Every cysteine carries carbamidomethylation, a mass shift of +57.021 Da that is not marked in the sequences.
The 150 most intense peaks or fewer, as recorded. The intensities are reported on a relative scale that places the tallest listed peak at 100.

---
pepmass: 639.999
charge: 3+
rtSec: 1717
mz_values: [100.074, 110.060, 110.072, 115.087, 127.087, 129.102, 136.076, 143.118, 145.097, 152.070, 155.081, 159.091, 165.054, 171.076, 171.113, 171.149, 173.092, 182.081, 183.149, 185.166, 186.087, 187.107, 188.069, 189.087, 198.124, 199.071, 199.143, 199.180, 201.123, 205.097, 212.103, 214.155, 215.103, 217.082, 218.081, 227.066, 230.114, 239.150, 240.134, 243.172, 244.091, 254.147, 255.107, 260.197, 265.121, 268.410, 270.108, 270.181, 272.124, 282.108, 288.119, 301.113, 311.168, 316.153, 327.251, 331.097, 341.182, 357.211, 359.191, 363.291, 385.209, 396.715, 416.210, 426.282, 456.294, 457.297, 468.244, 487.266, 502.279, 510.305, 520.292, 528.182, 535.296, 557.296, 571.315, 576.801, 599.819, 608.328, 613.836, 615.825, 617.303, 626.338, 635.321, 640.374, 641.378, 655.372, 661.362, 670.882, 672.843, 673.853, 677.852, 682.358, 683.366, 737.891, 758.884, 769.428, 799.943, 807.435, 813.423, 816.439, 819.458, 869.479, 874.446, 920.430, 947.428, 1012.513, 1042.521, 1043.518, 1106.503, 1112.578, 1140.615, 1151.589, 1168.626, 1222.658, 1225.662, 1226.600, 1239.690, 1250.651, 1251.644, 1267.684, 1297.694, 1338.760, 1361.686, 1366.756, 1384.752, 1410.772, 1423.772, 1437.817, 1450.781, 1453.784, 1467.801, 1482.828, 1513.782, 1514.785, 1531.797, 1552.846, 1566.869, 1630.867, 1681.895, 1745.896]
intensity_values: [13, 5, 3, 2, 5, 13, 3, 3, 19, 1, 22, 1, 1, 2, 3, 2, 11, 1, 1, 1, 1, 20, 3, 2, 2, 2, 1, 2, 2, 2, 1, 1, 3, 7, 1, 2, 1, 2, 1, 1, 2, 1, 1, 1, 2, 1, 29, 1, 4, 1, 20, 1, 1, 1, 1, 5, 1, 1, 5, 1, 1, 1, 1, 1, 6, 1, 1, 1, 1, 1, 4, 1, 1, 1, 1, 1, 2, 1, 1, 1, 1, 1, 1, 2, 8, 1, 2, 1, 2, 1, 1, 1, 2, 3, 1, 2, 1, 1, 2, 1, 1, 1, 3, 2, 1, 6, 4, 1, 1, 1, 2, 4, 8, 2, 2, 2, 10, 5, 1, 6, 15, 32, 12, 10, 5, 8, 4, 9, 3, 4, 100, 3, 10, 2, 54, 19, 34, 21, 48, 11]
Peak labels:
m/z 265.121: y2+ +VM[+15.9949]
m/z 520.292: y4+ +RV
m/z 635.321: y5+ +D
m/z 1361.686: y11+
m/z 737.891: y12++ +I
m/z 1531.797: y13+ +G
m/z 1630.867: y14+ +V
m/z 1745.896: y15+ +D
m/z 173.092: b2+ +AT
m/z 288.119: b3+ +D
m/z 557.296: b6+ +VGI
m/z 201.123: y2-CH4SO+
m/z 456.294: y4-CH4SO+
m/z 502.279: y4-H2O+
m/z 571.315: y5-CH4SO+
m/z 617.303: y5-H2O+
m/z 813.423: y7-CH4SO+
m/z 1042.521: y9-CH4SO+
m/z 1297.694: y11-CH4SO+
m/z 672.843: y11-NH3++
m/z 1410.772: y12-CH4SO+
m/z 1467.801: y13-CH4SO+
m/z 1513.782: y13-H2O+
m/z 1566.869: y14-CH4SO+
m/z 1681.895: y15-CH4SO+
m/z 155.081: b2-H2O+
m/z 270.108: b3-H2O+
m/z 145.097: a2+
m/z 270.181: VGI internal
m/z 272.124: DVG internal
m/z 385.209: DVGI internal
m/z 426.282: GIVR internal
m/z 457.297: y4-CH4SO+ isotope
m/z 1043.518: y9-CH4SO+ isotope
m/z 1514.785: y13-H2O+ isotope
Putative IDs: {"ATDVGIVRTQNQDRVVM[+15.9949]": 0.99}
Mods: oxidation on M17 | Theoretical neutral mass: 1916.9738 Da | Explained intensity: 59% | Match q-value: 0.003 | Source protein: Putative 2C-like protein phosphatase (PA4673.14, C6JW52) | Measured neutral mass: 1916.975 Da | Order not fixed by the main ion series: A1-T2, V7-Q12, R14-V15, V16-M17

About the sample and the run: Organism of origin: Pseudomonas aeruginosa PAO1. Conditions of this sample: strain: MPAO1; extract: in-gel protease digest. The digesting enzyme was chymotrypsin. Data acquired on Q Exactive HF.